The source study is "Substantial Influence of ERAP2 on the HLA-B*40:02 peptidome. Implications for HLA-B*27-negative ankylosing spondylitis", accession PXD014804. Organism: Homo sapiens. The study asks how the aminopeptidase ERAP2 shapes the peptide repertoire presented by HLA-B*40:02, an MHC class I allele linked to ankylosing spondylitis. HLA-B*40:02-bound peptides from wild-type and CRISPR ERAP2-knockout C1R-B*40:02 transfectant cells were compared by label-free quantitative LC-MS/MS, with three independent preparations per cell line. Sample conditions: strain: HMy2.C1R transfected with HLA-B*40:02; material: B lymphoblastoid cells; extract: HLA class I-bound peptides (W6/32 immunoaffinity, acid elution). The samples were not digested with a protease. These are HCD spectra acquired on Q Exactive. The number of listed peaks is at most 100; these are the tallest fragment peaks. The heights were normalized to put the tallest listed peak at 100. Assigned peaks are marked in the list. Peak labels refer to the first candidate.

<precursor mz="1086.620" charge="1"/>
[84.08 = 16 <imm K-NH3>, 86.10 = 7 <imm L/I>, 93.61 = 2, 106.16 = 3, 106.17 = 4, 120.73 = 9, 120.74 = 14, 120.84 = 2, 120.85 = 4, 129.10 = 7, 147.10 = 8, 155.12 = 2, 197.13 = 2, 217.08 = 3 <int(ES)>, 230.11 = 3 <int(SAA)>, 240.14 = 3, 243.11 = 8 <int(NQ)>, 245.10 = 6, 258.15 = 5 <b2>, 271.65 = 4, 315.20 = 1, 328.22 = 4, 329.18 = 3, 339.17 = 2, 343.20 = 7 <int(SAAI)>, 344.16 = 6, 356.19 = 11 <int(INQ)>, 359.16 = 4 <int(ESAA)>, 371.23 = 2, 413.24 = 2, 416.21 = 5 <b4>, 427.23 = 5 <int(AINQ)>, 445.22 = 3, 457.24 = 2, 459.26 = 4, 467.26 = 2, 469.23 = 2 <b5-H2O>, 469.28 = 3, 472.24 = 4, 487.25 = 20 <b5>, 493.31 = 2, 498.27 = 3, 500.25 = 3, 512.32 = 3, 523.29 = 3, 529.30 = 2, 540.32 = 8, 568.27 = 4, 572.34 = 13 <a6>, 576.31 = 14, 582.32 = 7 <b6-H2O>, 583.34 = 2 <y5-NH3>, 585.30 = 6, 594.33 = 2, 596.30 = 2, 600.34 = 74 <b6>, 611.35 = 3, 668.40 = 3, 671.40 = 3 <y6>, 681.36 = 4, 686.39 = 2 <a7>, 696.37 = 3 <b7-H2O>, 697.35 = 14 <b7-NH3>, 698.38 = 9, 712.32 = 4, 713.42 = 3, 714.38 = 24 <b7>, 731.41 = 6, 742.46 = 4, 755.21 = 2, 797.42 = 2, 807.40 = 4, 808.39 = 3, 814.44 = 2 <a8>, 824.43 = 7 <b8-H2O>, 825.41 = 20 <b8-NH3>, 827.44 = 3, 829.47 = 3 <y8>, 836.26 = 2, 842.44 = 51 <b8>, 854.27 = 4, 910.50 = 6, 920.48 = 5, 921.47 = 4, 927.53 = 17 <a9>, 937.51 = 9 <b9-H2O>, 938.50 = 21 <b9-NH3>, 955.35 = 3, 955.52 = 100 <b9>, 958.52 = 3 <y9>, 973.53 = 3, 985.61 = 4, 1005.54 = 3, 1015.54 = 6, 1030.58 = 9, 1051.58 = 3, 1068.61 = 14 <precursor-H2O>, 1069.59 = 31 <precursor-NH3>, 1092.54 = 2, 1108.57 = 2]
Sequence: KESAAINQIL, secure
Mods: none
Chemical formula: C47H83N13O16
Intensity explained: 66%
Cleavages seen: 8 of 9
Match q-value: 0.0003